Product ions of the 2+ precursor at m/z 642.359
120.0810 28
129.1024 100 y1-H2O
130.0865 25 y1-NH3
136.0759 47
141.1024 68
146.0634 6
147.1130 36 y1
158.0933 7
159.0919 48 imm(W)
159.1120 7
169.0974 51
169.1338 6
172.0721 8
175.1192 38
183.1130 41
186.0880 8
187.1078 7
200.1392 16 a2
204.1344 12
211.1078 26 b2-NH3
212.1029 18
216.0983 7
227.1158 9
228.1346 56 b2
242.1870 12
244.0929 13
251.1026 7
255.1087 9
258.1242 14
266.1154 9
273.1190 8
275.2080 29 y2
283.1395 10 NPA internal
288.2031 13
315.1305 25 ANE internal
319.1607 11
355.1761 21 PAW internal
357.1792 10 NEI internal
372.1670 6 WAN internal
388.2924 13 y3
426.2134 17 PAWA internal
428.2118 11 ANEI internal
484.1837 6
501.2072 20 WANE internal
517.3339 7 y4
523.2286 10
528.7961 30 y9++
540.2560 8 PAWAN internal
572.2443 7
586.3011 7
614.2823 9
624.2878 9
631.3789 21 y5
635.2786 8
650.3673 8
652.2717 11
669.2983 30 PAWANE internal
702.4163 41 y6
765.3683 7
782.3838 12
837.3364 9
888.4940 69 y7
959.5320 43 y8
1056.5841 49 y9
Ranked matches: {"INPAWANEIKK": "99%"}
Calculated monoisotopic mass: 1282.7034 Da
Matched intensity: 58%
Bond coverage: 9 of 10
Protein match: EF-hand domain-containing protein (TDE_2178, Q73KN9)
Location: 276-286

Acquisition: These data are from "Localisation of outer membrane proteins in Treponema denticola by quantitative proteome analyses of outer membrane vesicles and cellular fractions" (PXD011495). Species: Treponema denticola ATCC 35405. Cleaved with trypsin. Mass spectrometer Q Exactive, fragmentation HCD.